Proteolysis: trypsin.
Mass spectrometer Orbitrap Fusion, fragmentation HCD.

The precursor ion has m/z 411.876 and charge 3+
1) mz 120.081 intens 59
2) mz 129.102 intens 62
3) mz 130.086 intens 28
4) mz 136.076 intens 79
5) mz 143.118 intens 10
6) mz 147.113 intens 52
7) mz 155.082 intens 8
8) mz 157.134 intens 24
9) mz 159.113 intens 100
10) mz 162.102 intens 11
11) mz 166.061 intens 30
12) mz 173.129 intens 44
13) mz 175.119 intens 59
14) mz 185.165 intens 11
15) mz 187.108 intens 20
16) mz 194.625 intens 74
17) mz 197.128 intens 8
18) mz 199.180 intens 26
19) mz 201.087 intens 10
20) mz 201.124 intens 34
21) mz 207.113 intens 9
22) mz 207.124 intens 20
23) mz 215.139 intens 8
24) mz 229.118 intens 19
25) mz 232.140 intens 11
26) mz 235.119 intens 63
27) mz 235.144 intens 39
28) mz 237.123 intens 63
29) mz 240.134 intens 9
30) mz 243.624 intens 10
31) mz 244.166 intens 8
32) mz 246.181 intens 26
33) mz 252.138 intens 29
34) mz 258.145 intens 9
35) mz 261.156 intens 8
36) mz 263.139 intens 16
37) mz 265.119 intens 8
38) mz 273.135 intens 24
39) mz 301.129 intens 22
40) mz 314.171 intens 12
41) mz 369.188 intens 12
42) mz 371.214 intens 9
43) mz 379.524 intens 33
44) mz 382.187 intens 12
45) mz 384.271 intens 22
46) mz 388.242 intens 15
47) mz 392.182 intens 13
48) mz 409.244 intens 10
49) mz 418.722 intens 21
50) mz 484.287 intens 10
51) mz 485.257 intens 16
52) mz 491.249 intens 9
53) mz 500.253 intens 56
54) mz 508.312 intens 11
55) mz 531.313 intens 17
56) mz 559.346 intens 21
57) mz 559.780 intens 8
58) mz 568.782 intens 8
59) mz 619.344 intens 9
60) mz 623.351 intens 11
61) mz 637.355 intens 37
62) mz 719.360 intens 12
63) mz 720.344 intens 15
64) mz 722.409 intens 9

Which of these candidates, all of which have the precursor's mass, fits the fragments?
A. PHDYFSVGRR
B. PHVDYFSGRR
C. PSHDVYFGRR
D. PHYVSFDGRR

D, i.e. PHYVSFDGRR. Ion types: b and y; matched: 6 for A, 6 for B, 4 for C and 9 for D.

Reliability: 99%
Interpreted peaks: y1 (175.119), y3 (388.242), y3^2 (194.625), y4^2 (252.138), y6^2 (369.188), y7^2 (418.722), y8^2 (500.253), y9^2 (568.782), y9^3 (379.524), b2 (235.119), y3-17 (371.214), y4-18 (485.257), y4-17^2 (243.624), y6-18 (719.360), y6-17 (720.344), y8-18^2 (491.249), y9-18^2 (559.780), a2 (207.124), immonium F (120.081), immonium Y (136.076)